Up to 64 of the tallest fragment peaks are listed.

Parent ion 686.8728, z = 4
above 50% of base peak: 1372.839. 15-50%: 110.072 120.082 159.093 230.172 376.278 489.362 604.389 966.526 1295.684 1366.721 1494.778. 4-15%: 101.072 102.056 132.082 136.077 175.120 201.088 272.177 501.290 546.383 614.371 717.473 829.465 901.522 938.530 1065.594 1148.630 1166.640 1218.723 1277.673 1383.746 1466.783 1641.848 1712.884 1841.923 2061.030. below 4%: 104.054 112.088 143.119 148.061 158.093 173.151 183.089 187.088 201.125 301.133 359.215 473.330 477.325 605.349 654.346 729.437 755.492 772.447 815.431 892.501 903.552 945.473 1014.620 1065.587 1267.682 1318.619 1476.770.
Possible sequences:
- [+229.1629]-EAAIASGHVTEAQFAEWIDLK[+229.1629], probability 99%
Mods: a TMT 6/10/11-plex tag on the N-terminus and a TMT 6/10/11-plex tag on K21
Molecular formula: C119[13C]8H196N28[15N]2O37
Precursor mass error: +1.2 ppm
Bonds covered: 18 of 20
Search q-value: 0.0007
Stretches of unproven order: A5-S6
Fragment matches:
ion	m/z
immonium Q	101.07
immonium E	102.06
immonium H	110.07
immonium F	120.08
immonium W	159.09
internal EA	201.09
internal VT	201.13
whole tag	230.17
b1	359.22
y1	376.28
y2	489.36
b3	501.29
y3	604.39
b4	614.37
y4	717.47
b6	772.45
b7	829.47
y5	903.55
a8	938.53
b8	966.53
b9	1065.59
b10-18	1148.63
b10	1166.64
a11	1267.68
b11-18	1277.67
b11	1295.68
b12	1366.72
a13	1466.78
b13-18	1476.77
b13	1494.78
b14	1641.85
b15	1712.88
b16	1841.92

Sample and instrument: Species sampled: Cupriavidus necator H16. Cells lysed in urea or heated over a 30–100 °C gradient then lysed; tryptic digestion, TMT-10plex labelling for thermal profiling; nano-LC C18, 300 min gradient; Q Exactive positive mode, top-12 DDA HCD; MaxQuant search. Sample details: strain: H16; material: cells. The sample was digested using trypsin. The spectra were recorded on Q Exactive. Peaks come from MaxQuant's processed lists, in which most multiply charged fragments are given as 1+.